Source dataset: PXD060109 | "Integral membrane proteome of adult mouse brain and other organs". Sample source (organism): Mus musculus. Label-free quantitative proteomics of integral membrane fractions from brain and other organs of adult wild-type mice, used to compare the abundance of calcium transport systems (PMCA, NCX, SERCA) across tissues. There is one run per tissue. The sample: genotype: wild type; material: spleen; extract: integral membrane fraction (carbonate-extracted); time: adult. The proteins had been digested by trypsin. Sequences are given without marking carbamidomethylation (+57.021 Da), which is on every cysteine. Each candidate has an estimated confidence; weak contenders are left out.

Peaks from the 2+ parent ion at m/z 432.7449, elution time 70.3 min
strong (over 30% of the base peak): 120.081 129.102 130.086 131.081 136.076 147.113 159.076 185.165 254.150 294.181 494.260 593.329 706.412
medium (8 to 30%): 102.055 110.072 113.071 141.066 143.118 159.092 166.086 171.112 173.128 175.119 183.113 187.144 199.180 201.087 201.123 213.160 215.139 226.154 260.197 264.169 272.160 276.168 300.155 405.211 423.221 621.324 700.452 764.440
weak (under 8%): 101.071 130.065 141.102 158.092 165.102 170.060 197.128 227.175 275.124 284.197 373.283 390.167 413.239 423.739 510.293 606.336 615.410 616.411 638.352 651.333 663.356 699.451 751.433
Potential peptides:
1. GTLVAEFK, 0.99
Mods: none | Molecular formula: C40H65N9O12 | Calculated mass: 863.4753 Da | Mass error: -0.0 ppm | Intensity explained: 69% | Cleavages seen: 6 of 7 | Protein match: T-cell surface antigen CD2 (Cd2, P08920) | Residues: 58-65 | Organism: Mus musculus | Observed mass: 863.475 Da
Fragment matches:
102.06,E immonium
120.08,F immonium
129.10,y1-H2O
130.09,y1-NH3
131.08,a2
141.07,b2-H2O
143.12,internal VA-CO
147.11,y1
159.08,b2
171.11,internal VA
185.17,internal LV-CO
187.14,internal TL-CO
197.13,internal TL-H2O
201.09,internal AE
213.16,internal LV
215.14,internal TL
254.15,b3-H2O
272.16,b3
276.17,y2-H2O
284.20,internal LVA
294.18,y2
300.16,internal VAE
405.21,y3-H2O
413.24,internal LVAE
423.22,y3
423.74,prec-H2O++
494.26,y4
593.33,y5
706.41,y6